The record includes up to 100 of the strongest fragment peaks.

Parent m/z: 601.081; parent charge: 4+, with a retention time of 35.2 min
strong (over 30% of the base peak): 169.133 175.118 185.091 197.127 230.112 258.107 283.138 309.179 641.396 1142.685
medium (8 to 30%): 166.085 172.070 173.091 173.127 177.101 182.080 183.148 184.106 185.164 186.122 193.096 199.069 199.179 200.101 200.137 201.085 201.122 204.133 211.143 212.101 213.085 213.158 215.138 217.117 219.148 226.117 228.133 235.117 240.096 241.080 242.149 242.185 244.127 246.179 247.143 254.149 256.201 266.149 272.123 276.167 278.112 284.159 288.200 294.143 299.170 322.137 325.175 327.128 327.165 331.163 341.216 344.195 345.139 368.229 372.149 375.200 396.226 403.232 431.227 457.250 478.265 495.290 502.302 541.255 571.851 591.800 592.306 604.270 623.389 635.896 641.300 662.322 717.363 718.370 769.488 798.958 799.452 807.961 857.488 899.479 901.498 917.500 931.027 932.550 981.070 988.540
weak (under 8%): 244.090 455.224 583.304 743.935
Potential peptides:
- (+57.02)-AESPVFVQTDKPIYKPGQIVK | 60%
- AE(+57.02)SPVFVQTDKPIYKPGQIVK | 5%
Too few site-determining ions to place the modification firmly.
Measured neutral mass: 2400.295 Da
Explained peaks under the best match: {"246.179": "y(2)", "641.396": "y(6)", "769.488": "y(7)", "932.550": "y(8)", "1142.685": "y(10)", "571.851": "y(10)(2+)", "635.896": "y(11)(2+)", "743.935": "y(13)(2+)", "807.961": "y(14)(2+)", "857.488": "y(15)(2+)", "931.027": "y(16)(2+)", "258.107": "b(2)", "345.139": "b(3)", "541.255": "b(5)", "798.958": "y(14)-H2O(2+)", "799.452": "y(14)-NH3(2+)", "240.096": "b(2)-H2O", "327.128": "b(3)-H2O", "230.112": "a(2)", "266.149": "int(SPV-H2O)", "283.138": "int(PGQ)", "284.159": "int(SPV)", "299.170": "int(GQI)", "341.216": "int(QIV)", "344.195": "int(PVF)", "375.200": "int(FVQ)", "431.227": "int(SPVF)", "495.290": "int(PGQIV)", "502.302": "int(KPIY)"}

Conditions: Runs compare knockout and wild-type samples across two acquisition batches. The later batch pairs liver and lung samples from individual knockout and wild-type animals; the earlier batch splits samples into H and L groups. Digest: trypsin. Fragmentation type: HCD.